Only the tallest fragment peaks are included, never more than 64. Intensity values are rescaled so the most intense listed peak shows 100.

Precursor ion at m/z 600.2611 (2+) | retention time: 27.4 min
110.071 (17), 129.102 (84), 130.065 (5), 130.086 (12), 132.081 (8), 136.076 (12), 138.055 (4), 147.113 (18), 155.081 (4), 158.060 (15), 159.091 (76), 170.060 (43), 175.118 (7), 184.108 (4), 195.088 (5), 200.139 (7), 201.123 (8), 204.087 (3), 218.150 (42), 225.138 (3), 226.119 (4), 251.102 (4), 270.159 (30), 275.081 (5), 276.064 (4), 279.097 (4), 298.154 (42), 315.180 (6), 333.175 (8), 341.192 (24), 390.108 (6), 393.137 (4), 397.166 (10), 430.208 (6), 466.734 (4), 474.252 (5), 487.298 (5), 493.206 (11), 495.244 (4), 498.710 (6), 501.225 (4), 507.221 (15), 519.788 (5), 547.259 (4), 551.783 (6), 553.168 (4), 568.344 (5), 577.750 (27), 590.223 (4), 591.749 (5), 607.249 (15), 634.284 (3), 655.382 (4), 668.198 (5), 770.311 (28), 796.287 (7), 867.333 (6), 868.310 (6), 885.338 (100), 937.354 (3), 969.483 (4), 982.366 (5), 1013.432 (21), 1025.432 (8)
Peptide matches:
  WKDYNC[Carbamidomethyl]DAK, 0.99
PTMs: carbamidomethylation on C6 | Chemical formula: C52H74N14O17S | Calculated monoisotopic mass: 1198.5077 Da | Bonds covered: 8 of 8 | Protein match: Regenerating islet-derived protein 3-gamma (REG3G, Q6UW15) | Residues: 158-166 | Protein's organism: Homo sapiens | Measured neutral mass: 1198.508 Da
Interpreted peaks:
m/z 147.113: y1
m/z 218.150: y2
m/z 333.175: y3
m/z 493.206: y4
m/z 607.249: y5
m/z 770.311: y6
m/z 885.338: y7
m/z 1013.432: y8
m/z 507.221: y8^2+
m/z 315.180: b2
m/z 430.208: b3
m/z 982.366: b7
m/z 129.102: y1-H2O
m/z 130.086: y1-NH3
m/z 200.139: y2-H2O
m/z 201.123: y2-NH3
m/z 590.223: y5-NH3
m/z 868.310: y7-NH3
m/z 498.710: y8-NH3^2+
m/z 298.154: b2-NH3
m/z 591.749: parent-NH3^2+
m/z 251.102: int(DY-CO)
m/z 275.081: int(NC[Carbamidomethyl])
m/z 276.064: int(C[Carbamidomethyl]D)
m/z 279.097: int(DY)
m/z 390.108: int(NC[Carbamidomethyl]D)
m/z 393.137: int(DYN)
m/z 553.168: int(DYNC[Carbamidomethyl])
m/z 136.076: immonium Y
m/z 159.091: immonium W

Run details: Species: Homo sapiens. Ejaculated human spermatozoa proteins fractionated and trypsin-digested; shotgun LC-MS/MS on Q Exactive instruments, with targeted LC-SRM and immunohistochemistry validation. Sample details: material: ejaculated spermatozoa. The digestion used trypsin. The method of fragmentation was HCD.